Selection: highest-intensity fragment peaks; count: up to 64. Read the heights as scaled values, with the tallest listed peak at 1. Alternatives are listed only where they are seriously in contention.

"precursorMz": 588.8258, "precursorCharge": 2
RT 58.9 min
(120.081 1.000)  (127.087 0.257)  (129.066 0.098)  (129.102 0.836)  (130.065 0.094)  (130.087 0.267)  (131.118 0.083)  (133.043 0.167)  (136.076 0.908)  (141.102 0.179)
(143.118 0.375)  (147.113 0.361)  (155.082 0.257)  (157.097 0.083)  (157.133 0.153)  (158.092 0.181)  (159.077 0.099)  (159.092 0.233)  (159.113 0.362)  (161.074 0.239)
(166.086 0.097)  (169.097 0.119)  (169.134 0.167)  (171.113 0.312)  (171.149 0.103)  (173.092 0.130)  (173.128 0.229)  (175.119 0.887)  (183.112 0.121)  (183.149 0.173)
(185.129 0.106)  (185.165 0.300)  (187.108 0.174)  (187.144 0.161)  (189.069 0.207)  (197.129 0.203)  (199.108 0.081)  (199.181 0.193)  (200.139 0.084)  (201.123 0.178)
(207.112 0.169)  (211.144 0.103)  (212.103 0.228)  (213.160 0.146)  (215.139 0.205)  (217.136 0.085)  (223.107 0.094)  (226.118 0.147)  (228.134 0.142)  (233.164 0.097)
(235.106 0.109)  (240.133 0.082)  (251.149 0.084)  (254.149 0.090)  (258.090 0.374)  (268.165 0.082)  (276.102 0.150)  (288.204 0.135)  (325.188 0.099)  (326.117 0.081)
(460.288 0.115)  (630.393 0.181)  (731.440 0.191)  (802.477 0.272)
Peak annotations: 158.092 y1-NH3, 161.074 a2, 175.119 y1, 189.069 b2, 258.090 b3-H2O, 276.102 b3, 460.288 y4, 630.393 y6, 731.440 y7, 802.477 y8
Peptide: GMSVATGILTAR, 99%
Molecular formula: C49H89N15O16S | Calculated monoisotopic mass: 1175.6332 Da | Mass error: +3.2 ppm | Matched intensity: 20% | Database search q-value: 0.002 | Residues whose order the peaks leave open: G1-M2, G7-I8, L9-A11

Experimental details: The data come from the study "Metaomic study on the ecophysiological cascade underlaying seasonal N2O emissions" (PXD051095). Experimental condition: organism: wastewater treatment plant microbial community; extract: total protein, tryptic peptides. Enzyme used for proteolysis: trypsin. The mass spectrometer used was Q Exactive Plus, with HCD as the fragmentation method.